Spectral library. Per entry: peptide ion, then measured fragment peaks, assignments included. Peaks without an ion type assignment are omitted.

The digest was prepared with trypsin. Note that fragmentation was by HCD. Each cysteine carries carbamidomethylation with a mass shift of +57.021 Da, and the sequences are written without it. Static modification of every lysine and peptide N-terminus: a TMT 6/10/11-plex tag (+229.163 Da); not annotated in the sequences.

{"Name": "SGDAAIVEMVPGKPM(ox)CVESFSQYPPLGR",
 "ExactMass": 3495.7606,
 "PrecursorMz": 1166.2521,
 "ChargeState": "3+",
 "mzs": [175.118, 229.117, 230.169, 289.205, 317.200, 489.247, 512.336, 522.300, 539.326, 560.284, 603.327, 631.320, 702.388, 716.409, 744.403, 843.474, 857.477, 917.479, 972.512, 1064.542, 1103.551, 1116.069, 1144.920, 1148.072, 1151.575, 1202.620, 1280.617, 1379.688, 1719.803, 2231.130],
 "intensities": [137, 83, 999, 77, 98, 740, 180, 219, 544, 282, 101, 788, 115, 151, 789, 602, 351, 105, 850, 97, 580, 599, 386, 86, 201, 507, 111, 110, 551, 106],
 "label": ["y1", "internal VE", "intact tag", "a1", "b1", "b3", "internal PGK", "y5-NH3", "y5", "b4", "a5", "b5", "y6", "a6", "b6", "b7", "b13^2", "y8", "b8", "y9", "b9", "y18-CH4SO^2", "precursor-CH4SO^3", "y18^2", "y10", "b10", "y11", "y12", "y15-CH4SO", "y18-CH4SO"]}
P(correct): 0.99

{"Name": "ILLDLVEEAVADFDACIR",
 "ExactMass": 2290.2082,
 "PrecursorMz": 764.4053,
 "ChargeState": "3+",
 "mzs": [120.080, 133.042, 171.111, 175.118, 229.117, 230.169, 241.080, 259.091, 263.101, 343.252, 456.336, 519.266, 634.294, 684.444, 781.358, 797.527, 896.386, 896.595, 967.423, 1025.637, 1066.489, 1137.523, 1154.682],
 "intensities": [117, 63, 58, 109, 86, 173, 119, 137, 69, 101, 122, 395, 96, 999, 292, 897, 192, 237, 311, 154, 96, 49, 82],
 "label": ["imm F", "imm C(cam)", "internal AV", "y1", "internal LD", "intact tag", "internal EE-H2O", "internal EE", "internal DF", "b1", "b2", "y4", "y5", "b4", "y6", "b5", "y7", "b6", "y8", "b7", "y9", "y10", "b8"]}
P(correct): 0.99

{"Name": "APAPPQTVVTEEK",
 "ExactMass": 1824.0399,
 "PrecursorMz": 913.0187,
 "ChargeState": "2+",
 "mzs": [141.101, 169.096, 226.117, 230.169, 273.211, 301.205, 323.169, 327.164, 376.273, 398.257, 424.216, 441.299, 469.294, 505.315, 523.283, 622.352, 634.356, 678.877, 735.403, 834.471, 933.538, 1034.586, 1035.588, 1259.695, 1356.748],
 "intensities": [64, 98, 66, 999, 364, 537, 87, 54, 276, 147, 67, 219, 382, 146, 88, 111, 120, 196, 269, 202, 82, 94, 113, 107, 164],
 "label": ["internal PA-CO", "internal PA", "internal PQ", "intact tag", "a1", "b1", "internal PPQ", "internal PQT", "y1", "b2", "internal PPQT", "a3", "b3", "y2", "internal PPQTV", "internal PPQTVV", "y3", "y10^2", "y4", "y5", "y6", "y7", "y7 13C", "y9", "y10"]}
P(correct): 0.99

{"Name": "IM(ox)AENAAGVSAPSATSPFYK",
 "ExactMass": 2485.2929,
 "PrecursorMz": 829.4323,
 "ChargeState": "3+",
 "mzs": [157.096, 167.080, 185.091, 230.169, 238.117, 256.128, 315.258, 343.252, 376.273, 490.287, 539.336, 561.323, 686.402, 690.365, 740.408, 783.454, 804.406, 811.446, 870.485, 875.443, 882.481, 939.503, 946.478, 971.532, 1003.500, 1038.572, 1042.568, 1102.570, 1125.601, 1129.599, 1189.601, 1226.653],
 "intensities": [114, 132, 145, 338, 149, 79, 83, 89, 285, 119, 334, 115, 198, 199, 124, 999, 421, 137, 258, 307, 130, 214, 248, 164, 499, 94, 77, 85, 81, 75, 82, 269],
 "label": ["internal GV", "internal PS-H2O", "internal PS", "intact tag", "internal SAP-H2O", "internal SAP", "a1", "b1", "y1", "b2", "y2", "b3", "y3", "b4", "b5-CH4SO", "y4", "b5", "b6-CH4SO", "y5", "b6", "b7-CH4SO", "b8-CH4SO", "b7", "y6", "b8", "b9-CH4SO", "y7", "b9", "b10-CH4SO", "y8", "b10", "y9"]}
P(correct): 0.99

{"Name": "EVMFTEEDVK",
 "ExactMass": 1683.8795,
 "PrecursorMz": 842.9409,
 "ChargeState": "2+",
 "mzs": [230.169, 331.216, 359.211, 376.273, 430.284, 458.278, 475.341, 561.324, 589.318, 590.366, 708.390, 719.408, 736.384, 837.431, 848.449, 949.497, 966.472, 1095.511, 1096.567, 1210.541, 1227.603, 1309.609, 1326.671],
 "intensities": [999, 283, 752, 641, 186, 495, 565, 82, 458, 139, 116, 126, 226, 142, 123, 196, 131, 108, 159, 435, 163, 80, 89],
 "label": ["intact tag", "a1", "b1", "y1", "a2", "b2", "y2", "a3", "b3", "y3", "a4", "y4", "b4", "b5", "y5", "y6", "b6", "b7", "y7", "b8", "y8", "b9", "y9"]}
P(correct): 0.99